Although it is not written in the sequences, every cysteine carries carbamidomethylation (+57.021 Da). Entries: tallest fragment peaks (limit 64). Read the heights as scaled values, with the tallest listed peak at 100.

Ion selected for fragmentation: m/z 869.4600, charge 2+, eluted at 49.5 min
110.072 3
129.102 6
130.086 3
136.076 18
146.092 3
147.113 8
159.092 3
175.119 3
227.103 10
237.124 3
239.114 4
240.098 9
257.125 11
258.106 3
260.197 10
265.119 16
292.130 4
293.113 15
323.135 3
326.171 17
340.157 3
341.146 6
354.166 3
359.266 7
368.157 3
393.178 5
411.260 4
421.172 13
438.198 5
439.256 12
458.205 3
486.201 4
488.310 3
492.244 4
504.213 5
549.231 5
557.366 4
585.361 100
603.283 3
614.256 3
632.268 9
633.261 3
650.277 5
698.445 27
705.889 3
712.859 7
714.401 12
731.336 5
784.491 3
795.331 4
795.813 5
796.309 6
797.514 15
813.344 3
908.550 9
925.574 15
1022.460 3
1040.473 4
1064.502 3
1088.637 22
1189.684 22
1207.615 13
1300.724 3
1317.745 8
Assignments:
mz,ion
147.113,y1
260.197,y2
359.266,y3
488.310,y4
585.361,y5
698.445,y6
797.514,y7
925.574,y8
1088.637,y9
1189.684,y10
1317.745,y11
293.113,b2
421.172,b3
549.231,b4
650.277,b5
813.344,b6
1040.473,b8
129.102,y1-H2O
130.086,y1-NH3
908.550,y8-NH3
1300.724,y11-NH3
714.401,y12-H2O²⁺
632.268,b5-H2O
795.331,b6-H2O
796.309,b6-NH3
1022.460,b8-H2O
265.119,a2
393.178,a3
227.103,internal PE
240.098,internal EQ-H2O
257.125,internal QQ
258.106,internal EQ
292.130,internal YQ
326.171,internal PEV
439.256,internal VIPE
492.244,internal TYQV
136.076,immonium Y
Match: YEQQTYQVIPEVIK
Reliability: confident, 99%
Calculated monoisotopic mass: 1736.8985 Da; Bond coverage: 12 of 13; From protein: Eukaryotic translation initiation factor 3 subunit L (EIF3L, Q9Y262); Taxon: Homo sapiens; Observed mass: 1736.905 Da; Residues whose order the peaks leave open: Y1-E2

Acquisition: Sample organism: Homo sapiens. Fragmentation mode: HCD.